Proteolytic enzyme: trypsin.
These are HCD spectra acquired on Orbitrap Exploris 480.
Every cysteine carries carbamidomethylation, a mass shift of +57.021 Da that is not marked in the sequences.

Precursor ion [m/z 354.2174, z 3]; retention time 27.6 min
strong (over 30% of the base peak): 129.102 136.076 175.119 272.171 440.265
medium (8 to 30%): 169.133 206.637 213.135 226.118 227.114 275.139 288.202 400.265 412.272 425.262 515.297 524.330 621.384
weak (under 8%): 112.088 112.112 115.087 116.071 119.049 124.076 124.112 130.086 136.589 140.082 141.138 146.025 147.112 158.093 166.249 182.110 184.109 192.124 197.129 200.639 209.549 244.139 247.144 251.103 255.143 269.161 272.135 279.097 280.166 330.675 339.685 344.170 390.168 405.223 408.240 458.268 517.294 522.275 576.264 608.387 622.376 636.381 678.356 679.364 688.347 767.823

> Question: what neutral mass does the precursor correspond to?
That works out to 1059.630 Da: (m/z − 1.00728) × 3.

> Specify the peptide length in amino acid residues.
Length: 9 residues.

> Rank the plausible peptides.
SRPVPVHLR
How sure: 0.99
Alternatives: none in contention

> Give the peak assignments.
{"175.119": "y1", "440.265": "b4", "425.262": "y3", "288.202": "y2", "213.135": "y3 2+", "524.330": "y4", "227.114": "b2-NH3", "621.384": "y5", "608.387": "a6", "244.139": "b2", "158.093": "y1-NH3", "269.161": "b5 2+", "408.240": "y3-NH3", "636.381": "b6", "112.088": "R-NH3 immonium"}